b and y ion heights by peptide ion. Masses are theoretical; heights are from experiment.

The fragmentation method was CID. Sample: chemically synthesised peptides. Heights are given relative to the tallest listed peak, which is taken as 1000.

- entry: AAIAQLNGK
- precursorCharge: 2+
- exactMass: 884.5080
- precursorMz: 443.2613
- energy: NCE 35
143.081:63 <b_2>
147.113:10 <y_1>
204.134:68 <y_2>
216.134:1 <y_4++>
256.166:233 <b_3>
280.164:8 <y_5++>
315.682:4 <y_6++>
318.177:137 <y_3>
327.203:161 <b_4>
372.224:1000 <y_7++>
407.743:49 <y_8++>
431.261:210 <y_4>
455.261:70 <b_5>
559.320:375 <y_5>
568.345:96 <b_6>
630.357:775 <y_6>
682.388:58 <b_7>
739.410:19 <b_8>
743.441:339 <y_7>
814.478:10 <y_8>
$$$$

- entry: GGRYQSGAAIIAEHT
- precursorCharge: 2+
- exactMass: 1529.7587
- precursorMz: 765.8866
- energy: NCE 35
257.124:96 <y_2>
271.151:13 <b_3>
386.167:37 <y_3>
389.186:5 <b_8++>
413.227:3 <y_8++>
424.704:16 <b_9++>
434.215:11 <b_4>
457.204:120 <y_4>
481.246:36 <b_10++>
485.254:5 <y_10++>
537.788:22 <b_11++>
549.283:7 <y_11++>
562.273:36 <b_5>
570.288:148 <y_5>
573.307:37 <b_12++>
630.815:4 <y_12++>
637.828:130 <b_13++>
649.305:61 <b_6>
683.372:115 <y_6>
706.327:1000 <b_7>
706.357:1000 <b_14++>
708.865:29 <y_13++>
737.376:18 <y_14++>
754.409:15 <y_7>
777.364:49 <b_8>
825.446:19 <y_8>
848.401:97 <b_9>
882.468:18 <y_9>
961.485:332 <b_10>
969.500:37 <y_10>
1074.569:349 <b_11>
1097.559:9 <y_11>
1145.606:246 <b_12>
1260.622:20 <y_12>
1274.649:649 <b_13>
1411.708:2 <b_14>
$$$$

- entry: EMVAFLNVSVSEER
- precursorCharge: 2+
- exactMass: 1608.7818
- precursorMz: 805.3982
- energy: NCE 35
261.090:28 <b_2>
304.162:73 <y_2>
360.159:78 <b_3>
403.206:23 <y_7++>
431.196:66 <b_4>
433.204:119 <y_3>
460.228:8 <y_8++>
520.236:609 <y_4>
578.264:108 <b_5>
590.304:36 <y_10++>
619.305:209 <y_5>
625.822:36 <y_11++>
675.357:196 <y_12++>
691.348:278 <b_6>
706.337:1000 <y_6>
740.877:95 <y_13++>
904.460:374 <b_8>
919.448:630 <y_8>
991.492:79 <b_9>
1032.532:467 <y_9>
1090.560:157 <b_10>
1177.592:68 <b_11>
1179.600:313 <y_10>
1250.638:227 <y_11>
1306.635:49 <b_12>
1349.706:60 <y_12>
1435.677:60 <b_13>
1480.746:19 <y_13>
$$$$

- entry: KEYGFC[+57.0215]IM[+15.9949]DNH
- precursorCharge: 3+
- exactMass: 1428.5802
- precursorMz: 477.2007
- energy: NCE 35
156.077:40 <y_1>
193.077:2 <y_3++>
211.108:2 <b_3++>
239.618:3 <b_4++>
258.145:47 <b_2>
266.595:91 <y_4++>
270.120:38 <y_2>
313.153:48 <b_5++>
323.137:287 <y_5++>
385.147:299 <y_3>
393.168:516 <b_6++>
403.152:567 <y_6++>
421.208:110 <b_3>
449.710:415 <b_7++>
478.230:2 <b_4>
505.197:138 <y_8++>
523.228:300 <b_8++>
532.182:1000 <y_4>
580.741:72 <b_9++>
586.729:208 <y_9++>
625.298:423 <b_5>
637.763:47 <b_10++>
645.266:680 <y_5>
651.250:59 <y_10++>
785.329:354 <b_6>
805.297:80 <y_6>
898.413:49 <b_7>
952.365:1 <y_7>
1009.387:1 <y_8>
$$$$

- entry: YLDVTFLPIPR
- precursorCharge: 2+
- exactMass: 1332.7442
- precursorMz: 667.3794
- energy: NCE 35
272.172:155 <y_2>
277.155:89 <b_2>
298.200:5 <y_5++>
385.256:20 <y_3>
392.182:234 <b_3>
422.258:2 <y_7++>
471.792:1 <y_8++>
482.309:1000 <y_4>
491.250:173 <b_4>
529.306:16 <y_9++>
585.848:7 <y_10++>
592.298:188 <b_5>
595.393:508 <y_5>
739.366:225 <b_6>
742.461:549 <y_6>
843.509:845 <y_7>
852.450:526 <b_7>
942.577:126 <y_8>
949.503:26 <b_8>
1057.604:358 <y_9>
1062.587:204 <b_9>
1159.640:8 <b_10>
1170.688:6 <y_10>
$$$$

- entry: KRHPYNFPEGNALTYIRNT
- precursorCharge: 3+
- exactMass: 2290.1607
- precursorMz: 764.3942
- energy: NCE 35
234.108:14 <y_2>
252.150:17 <y_4++>
260.161:7 <b_4++>
285.203:82 <b_2>
384.206:59 <y_6++>
390.210:196 <y_3>
398.714:145 <b_6++>
422.262:78 <b_3>
472.248:345 <b_7++>
476.267:59 <y_8++>
503.294:349 <y_4>
519.315:75 <b_4>
520.775:129 <b_8++>
533.288:92 <y_9++>
585.296:363 <b_9++>
613.807:251 <b_10++>
626.320:278 <y_11++>
666.357:585 <y_5>
670.828:400 <b_11++>
674.846:365 <y_12++>
682.378:363 <b_5>
706.347:1000 <b_12++>
748.381:713 <y_13++>
767.405:106 <y_6>
796.421:272 <b_6>
805.402:127 <y_14++>
813.413:444 <b_14++>
880.489:766 <y_7>
886.934:86 <y_15++>
894.944:251 <b_15++>
935.460:280 <y_16++>
943.490:574 <b_7>
951.487:483 <b_16++>
951.526:483 <y_8>
1003.990:128 <y_17++>
1029.537:195 <b_17++>
1040.542:62 <b_8>
1065.569:158 <y_9>
1082.040:241 <y_18++>
1086.558:217 <b_18++>
1122.590:266 <y_10>
1169.585:49 <b_9>
1226.607:32 <b_10>
1251.633:77 <y_11>
1340.649:24 <b_11>
1348.686:205 <y_12>
1411.687:25 <b_12>
1495.754:19 <y_13>
1524.771:12 <b_13>
1609.797:3 <y_14>
1772.860:4 <y_15>
$$$$

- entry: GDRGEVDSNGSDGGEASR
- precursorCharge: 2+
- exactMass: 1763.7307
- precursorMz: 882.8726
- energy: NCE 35
262.151:6 <y_2>
329.157:26 <b_3>
333.188:86 <y_3>
386.178:7 <b_4>
418.181:1 <y_9++>
462.231:6 <y_4>
465.699:1 <b_9++>
475.202:1 <y_10++>
515.221:68 <b_5>
519.252:13 <y_5>
576.232:938 <y_12++>
576.274:938 <y_6>
595.239:2 <b_12++>
614.289:42 <b_6>
652.261:4 <b_14++>
690.287:4 <y_14++>
691.301:27 <y_7>
716.782:3 <b_15++>
729.316:978 <b_7>
752.301:1 <b_16++>
778.333:24 <y_8>
795.817:4 <b_17++>
796.848:824 <y_16++>
816.348:26 <b_8>
835.354:65 <y_9>
854.362:8 <y_17++>
930.391:38 <b_9>
949.397:35 <y_10>
987.413:19 <b_10>
1036.429:1000 <y_11>
1074.445:24 <b_11>
1151.456:93 <y_12>
1189.472:890 <b_12>
1246.493:19 <b_13>
1250.524:84 <y_13>
1303.515:11 <b_14>
1379.567:7 <y_14>
1432.557:79 <b_15>
1436.588:62 <y_15>
1503.594:15 <b_16>
1590.626:21 <b_17>
1592.690:2 <y_16>
$$$$

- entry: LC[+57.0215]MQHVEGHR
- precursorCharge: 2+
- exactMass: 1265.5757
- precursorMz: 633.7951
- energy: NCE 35
274.122:451 <b_2>
299.159:34 <y_5++>
312.178:163 <y_2>
367.688:140 <y_6++>
369.199:598 <y_3>
385.178:36 <b_6++>
405.162:151 <b_3>
478.210:34 <b_8++>
497.238:487 <y_8++>
498.242:970 <y_4>
533.221:201 <b_4>
577.253:764 <y_9++>
597.310:947 <y_5>
670.280:346 <b_5>
734.369:1000 <y_6>
769.348:651 <b_6>
862.428:439 <y_7>
898.391:731 <b_7>
955.412:118 <b_8>
993.468:683 <y_8>
1092.471:379 <b_9>
1153.499:9 <y_9>
$$$$

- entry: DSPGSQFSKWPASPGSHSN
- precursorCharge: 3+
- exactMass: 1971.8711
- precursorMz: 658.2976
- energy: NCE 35
203.066:23 <b_2>
220.093:19 <y_2>
222.596:3 <y_4++>
251.106:11 <y_5++>
299.633:100 <y_6++>
300.119:100 <b_3>
343.149:61 <y_7++>
357.140:55 <b_4>
357.152:55 <y_3>
378.667:1 <y_8++>
427.194:1000 <y_9++>
444.173:70 <b_5>
444.184:70 <y_4>
467.717:27 <b_9++>
501.205:81 <y_5>
520.233:212 <y_10++>
560.757:423 <b_10++>
572.231:77 <b_6>
584.281:86 <y_11++>
598.258:684 <y_6>
609.283:218 <b_11++>
627.797:296 <y_12++>
644.801:249 <b_12++>
685.290:458 <y_7>
688.318:521 <b_13++>
701.331:309 <y_13++>
719.299:98 <b_7>
736.844:58 <b_14++>
756.327:387 <y_8>
765.355:197 <b_15++>
765.360:197 <y_14++>
806.332:76 <b_8>
808.871:117 <b_16++>
808.876:117 <y_15++>
837.387:185 <y_16++>
853.380:971 <y_9>
877.400:135 <b_17++>
885.913:743 <y_17++>
920.916:109 <b_18++>
929.429:27 <y_18++>
934.427:208 <b_9>
1039.459:26 <y_10>
1120.506:410 <b_10>
1167.554:4 <y_11>
1217.559:2 <b_11>
1254.586:1 <y_12>
1288.596:19 <b_12>
1375.628:25 <b_13>
1673.767:1 <y_16>
$$$$